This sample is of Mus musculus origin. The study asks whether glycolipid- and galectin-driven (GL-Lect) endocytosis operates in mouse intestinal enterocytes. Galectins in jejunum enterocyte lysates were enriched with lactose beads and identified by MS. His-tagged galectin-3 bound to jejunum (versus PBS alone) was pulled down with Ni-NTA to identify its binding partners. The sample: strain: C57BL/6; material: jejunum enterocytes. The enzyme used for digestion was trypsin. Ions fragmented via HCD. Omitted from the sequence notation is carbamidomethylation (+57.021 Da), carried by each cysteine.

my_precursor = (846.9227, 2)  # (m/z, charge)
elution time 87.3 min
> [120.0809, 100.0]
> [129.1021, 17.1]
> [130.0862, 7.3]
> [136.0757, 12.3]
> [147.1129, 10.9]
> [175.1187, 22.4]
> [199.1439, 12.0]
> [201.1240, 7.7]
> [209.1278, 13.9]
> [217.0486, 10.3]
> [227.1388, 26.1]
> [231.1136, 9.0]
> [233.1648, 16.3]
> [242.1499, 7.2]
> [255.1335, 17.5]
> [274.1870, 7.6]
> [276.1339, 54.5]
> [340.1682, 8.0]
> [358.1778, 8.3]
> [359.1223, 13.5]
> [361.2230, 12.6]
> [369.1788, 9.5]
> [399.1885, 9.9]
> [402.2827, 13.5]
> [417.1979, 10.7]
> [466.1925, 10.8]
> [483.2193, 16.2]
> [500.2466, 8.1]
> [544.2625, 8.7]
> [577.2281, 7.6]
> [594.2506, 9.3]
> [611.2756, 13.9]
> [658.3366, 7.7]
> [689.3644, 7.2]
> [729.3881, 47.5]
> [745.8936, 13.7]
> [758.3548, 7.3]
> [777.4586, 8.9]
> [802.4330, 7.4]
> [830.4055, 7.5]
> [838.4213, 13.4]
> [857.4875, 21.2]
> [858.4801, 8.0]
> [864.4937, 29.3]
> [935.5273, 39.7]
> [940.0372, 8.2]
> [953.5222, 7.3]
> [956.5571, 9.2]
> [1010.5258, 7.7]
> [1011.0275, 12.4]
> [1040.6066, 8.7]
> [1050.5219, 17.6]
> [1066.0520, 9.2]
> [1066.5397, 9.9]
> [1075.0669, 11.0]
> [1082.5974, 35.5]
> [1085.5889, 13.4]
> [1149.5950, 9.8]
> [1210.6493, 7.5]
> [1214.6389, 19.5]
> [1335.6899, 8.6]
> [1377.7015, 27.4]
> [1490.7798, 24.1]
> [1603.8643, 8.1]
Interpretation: [+26.0157]-VTMWVFEEDIGGRK
Match confidence: long shot, 30%
Peak annotations: 120.0809 Imm-F; 227.1388 b2+; 1050.5219 y9+; 129.1021 y1-H2O+; 209.1278 b2-H2O+; 838.4213 p-NH3++; 199.1439 a2+; 147.1129 y1+; 417.1979 int(MWV); 1149.5950 y10+; 544.2625 b4+; 1335.6899 y11+; 358.1778 b3+; 340.1682 b3-H2O+; 130.0862 y1-NH3+